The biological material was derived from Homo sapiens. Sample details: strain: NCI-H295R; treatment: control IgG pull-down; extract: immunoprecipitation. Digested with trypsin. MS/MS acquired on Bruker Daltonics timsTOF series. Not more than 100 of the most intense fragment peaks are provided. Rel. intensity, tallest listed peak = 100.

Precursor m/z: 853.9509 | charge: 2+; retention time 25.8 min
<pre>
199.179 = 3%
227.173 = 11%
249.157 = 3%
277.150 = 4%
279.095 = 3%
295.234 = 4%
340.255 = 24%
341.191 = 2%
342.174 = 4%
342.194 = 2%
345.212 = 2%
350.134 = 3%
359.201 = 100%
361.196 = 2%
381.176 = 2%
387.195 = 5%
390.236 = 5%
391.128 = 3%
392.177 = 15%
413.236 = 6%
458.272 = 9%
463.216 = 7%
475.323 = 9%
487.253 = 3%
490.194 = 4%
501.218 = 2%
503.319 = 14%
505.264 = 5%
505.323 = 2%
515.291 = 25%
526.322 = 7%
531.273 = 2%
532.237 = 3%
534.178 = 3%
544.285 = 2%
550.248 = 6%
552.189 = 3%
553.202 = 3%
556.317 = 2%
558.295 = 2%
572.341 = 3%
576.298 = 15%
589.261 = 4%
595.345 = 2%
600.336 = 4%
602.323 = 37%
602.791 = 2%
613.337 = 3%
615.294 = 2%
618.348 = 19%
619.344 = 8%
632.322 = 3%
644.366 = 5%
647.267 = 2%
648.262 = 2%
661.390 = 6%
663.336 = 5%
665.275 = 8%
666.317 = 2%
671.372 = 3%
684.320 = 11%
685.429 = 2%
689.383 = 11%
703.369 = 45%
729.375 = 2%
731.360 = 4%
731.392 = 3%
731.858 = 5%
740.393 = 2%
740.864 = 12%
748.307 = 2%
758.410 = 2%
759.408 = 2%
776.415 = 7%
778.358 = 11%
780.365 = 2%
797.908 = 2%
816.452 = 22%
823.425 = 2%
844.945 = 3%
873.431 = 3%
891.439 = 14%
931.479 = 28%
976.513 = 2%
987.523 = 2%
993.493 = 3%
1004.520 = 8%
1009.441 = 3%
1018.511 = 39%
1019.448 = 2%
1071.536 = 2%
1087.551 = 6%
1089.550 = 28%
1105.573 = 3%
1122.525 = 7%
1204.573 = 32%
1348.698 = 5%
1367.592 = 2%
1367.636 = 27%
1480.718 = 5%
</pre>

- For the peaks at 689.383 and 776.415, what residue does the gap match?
  The observed gap, 87.032, agrees with the residue mass of serine (S), 87.032.

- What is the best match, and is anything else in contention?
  {"LLIYDASSLESGVPSR": "very high"}

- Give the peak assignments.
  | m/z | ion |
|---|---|
| 359.201 | y3 |
| 1018.511 | y10 |
| 602.323 | y6 |
| 1204.573 | y12 |
| 1089.550 | y11 |
| 931.479 | y9 |
| 1367.636 | y13 |
| 515.291 | y5 |
| 340.255 | b3 |
| 618.348 | b5 |
| 392.177 | internal-IYD |
| 503.319 | b4 |
| 740.864 | y14++ |
| 227.173 | b2 |
| 689.383 | b6 |
| 684.320 | y13++ |
| 475.323 | a4 |
| 458.272 | y4 |
| 463.216 | internal-IYDA |
| 776.415 | b7 |
| 661.390 | a6 |
| 1087.551 | b10-H2O |
| 731.858 | y14-H2O++ |
| 1348.698 | b13 |
| 1480.718 | y14 |
| 390.236 | internal-LIY |
| 505.264 | internal-LIYD |
| 731.360 | y7 |
| 342.174 | y3-NH3 |
| 600.336 | b5-H2O |
| 199.179 | a2 |
| 844.945 | precursor-H2O++ |
| 279.095 | internal-YD |
| 1105.573 | b10 |
| 671.372 | b6-H2O |
| 350.134 | internal-YDA |
| 1071.536 | y11-H2O |
| 758.410 | b7-H2O |
| 602.791 | y12++ |
| 341.191 | y3-H2O |

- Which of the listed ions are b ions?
  b2, b3, b4, b5, b6, b7, b10 and b13.